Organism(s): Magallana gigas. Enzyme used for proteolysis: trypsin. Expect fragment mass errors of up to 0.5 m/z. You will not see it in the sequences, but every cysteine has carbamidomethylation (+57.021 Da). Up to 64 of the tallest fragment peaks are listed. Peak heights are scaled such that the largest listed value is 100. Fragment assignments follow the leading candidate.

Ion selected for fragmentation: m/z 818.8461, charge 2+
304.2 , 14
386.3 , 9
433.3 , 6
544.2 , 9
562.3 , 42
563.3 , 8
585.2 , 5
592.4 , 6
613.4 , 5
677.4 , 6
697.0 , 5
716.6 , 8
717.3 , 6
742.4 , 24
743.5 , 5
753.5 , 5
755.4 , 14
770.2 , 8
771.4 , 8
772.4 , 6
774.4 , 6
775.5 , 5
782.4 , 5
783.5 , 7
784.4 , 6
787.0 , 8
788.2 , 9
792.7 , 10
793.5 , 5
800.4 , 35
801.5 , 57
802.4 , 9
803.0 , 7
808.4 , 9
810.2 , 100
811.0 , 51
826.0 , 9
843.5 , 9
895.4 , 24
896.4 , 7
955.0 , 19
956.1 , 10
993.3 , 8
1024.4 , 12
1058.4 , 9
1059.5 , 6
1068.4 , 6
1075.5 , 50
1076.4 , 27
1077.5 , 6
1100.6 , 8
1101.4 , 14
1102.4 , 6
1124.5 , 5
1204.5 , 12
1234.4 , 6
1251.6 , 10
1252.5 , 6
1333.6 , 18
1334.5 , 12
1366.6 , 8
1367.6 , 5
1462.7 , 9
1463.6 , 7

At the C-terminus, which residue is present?
R, arginine.

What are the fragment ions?
304.2	y2
433.3	y3
562.3	y4
677.4	y5
808.4	y6
895.4	y7
1024.4	y8
1251.6	y10
1366.6	y11
386.3	b3
613.4	b5
742.4	b6
1075.5	b9
1204.5	b10
1333.6	b11
1462.7	b12
544.2	y4-H2O
1234.4	y10-NH3
1058.4	b9-NH3
810.2	parent-H2O(2+)
563.3	y4 M+1
743.5	b6 M+1
896.4	y7 M+1
1059.5	b9-NH3 M+1
1076.4	b9 M+1
1252.5	y10 M+1
1334.5	b11 M+1
1367.6	y11 M+1
1463.6	b12 M+1

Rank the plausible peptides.
NRDQVESMDEEER
Reliability: 0.99

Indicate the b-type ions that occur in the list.
b3, b5, b6, b9, b10, b11 and b12.

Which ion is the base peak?
The peak at m/z 810.2 belongs to parent-H2O(2+), i.e. the whole peptide after loss of water.

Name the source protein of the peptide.
Putative lysosomal cobalamin transporter (CGI_10005868, K1P9W7), residues 266 to 278; number of other genes with the same peptide: 2.